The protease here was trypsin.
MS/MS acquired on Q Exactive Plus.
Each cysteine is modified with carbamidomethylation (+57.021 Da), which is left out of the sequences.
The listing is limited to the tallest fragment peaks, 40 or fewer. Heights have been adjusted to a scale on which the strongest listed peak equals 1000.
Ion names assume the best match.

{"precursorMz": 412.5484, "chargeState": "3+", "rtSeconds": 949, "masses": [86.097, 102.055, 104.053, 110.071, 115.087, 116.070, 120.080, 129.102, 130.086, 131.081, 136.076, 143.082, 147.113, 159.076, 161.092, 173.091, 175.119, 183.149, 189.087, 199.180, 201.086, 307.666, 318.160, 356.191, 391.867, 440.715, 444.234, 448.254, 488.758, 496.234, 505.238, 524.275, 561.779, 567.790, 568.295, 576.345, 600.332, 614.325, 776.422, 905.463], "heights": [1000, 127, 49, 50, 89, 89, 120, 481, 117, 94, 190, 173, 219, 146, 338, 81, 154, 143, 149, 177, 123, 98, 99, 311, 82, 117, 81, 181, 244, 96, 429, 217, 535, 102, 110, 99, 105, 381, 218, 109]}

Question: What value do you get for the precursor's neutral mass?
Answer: By the relation M = (m/z − 1.00728) × 3, M is 1234.623 Da.

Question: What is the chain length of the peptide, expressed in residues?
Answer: Residue count: 12.

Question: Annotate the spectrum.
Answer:
102.06	Imm-E
120.08	Imm-F
129.10	y1-H2O
130.09	y1-NH3
147.11	y1
161.09	a2
189.09	b2
444.23	y8-H2O 2+
448.25	y4
488.76	y9 2+
524.28	y10 2+
567.79	y11 2+
568.30	y11 2+ M+1
576.35	y5
776.42	y7
905.46	y8

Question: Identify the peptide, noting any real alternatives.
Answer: TSAAEAEKGPFK, firm

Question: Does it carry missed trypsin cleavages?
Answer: The missed-cleavage count is 1, with no cut after K8.

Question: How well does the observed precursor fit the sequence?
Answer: With a calculated m/z of 412.5471, the error comes to +3.2 ppm.

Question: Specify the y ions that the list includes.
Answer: y1, y4, y5, y7, y8, y9, y10 and y11.